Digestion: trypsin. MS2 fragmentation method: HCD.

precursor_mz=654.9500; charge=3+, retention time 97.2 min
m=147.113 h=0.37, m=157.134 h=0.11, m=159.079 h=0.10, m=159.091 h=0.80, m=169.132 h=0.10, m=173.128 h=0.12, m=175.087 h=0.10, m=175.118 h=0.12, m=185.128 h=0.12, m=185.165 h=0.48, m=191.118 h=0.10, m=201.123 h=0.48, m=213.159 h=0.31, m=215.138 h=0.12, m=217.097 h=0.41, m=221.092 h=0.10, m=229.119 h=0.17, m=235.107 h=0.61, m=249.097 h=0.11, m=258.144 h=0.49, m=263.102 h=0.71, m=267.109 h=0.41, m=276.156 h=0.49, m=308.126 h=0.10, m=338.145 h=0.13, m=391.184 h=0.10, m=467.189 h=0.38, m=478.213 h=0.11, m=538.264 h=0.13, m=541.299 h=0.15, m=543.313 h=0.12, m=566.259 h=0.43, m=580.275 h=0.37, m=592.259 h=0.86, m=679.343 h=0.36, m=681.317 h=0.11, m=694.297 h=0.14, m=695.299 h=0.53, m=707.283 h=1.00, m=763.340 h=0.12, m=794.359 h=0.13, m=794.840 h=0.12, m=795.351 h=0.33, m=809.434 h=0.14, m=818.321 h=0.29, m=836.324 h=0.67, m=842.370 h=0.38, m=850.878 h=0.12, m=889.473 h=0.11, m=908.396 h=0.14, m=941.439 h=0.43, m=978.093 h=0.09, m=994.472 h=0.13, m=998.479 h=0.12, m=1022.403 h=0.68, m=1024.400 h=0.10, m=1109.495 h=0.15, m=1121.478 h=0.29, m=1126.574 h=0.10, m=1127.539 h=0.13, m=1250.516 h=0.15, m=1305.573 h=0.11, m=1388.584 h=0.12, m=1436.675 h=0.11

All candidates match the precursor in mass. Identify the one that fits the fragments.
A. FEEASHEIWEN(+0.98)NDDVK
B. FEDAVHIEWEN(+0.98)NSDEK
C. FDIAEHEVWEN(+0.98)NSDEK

It is C, FDIAEHEVWEN(+0.98)NSDEK. Matching b and y ions: 2 for A, 10 for B and 16 for C.

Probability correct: 95%
Fragment matches: {"y1": 147.113, "internal-IA-28": 157.134, "Imm-W": 159.091, "internal-IA": 185.128, "internal-DI-28": 201.123, "internal-DI": 229.119, "a2": 235.107, "internal-EH-18": 249.097, "y2-18": 258.144, "b2": 263.102, "internal-EH": 267.109, "y2": 276.156, "internal-AEH": 338.145, "y3": 391.184, "internal-AEHE": 467.189, "y4": 478.213, "y5": 592.259, "y11^2": 694.297, "y6": 707.283, "y7-18": 818.321, "y7": 836.324, "b7": 842.370, "y14^2": 850.878, "y15^2": 908.396, "b8": 941.439, "y8": 1022.403, "b9-18": 1109.495, "y9": 1121.478, "y10": 1250.516}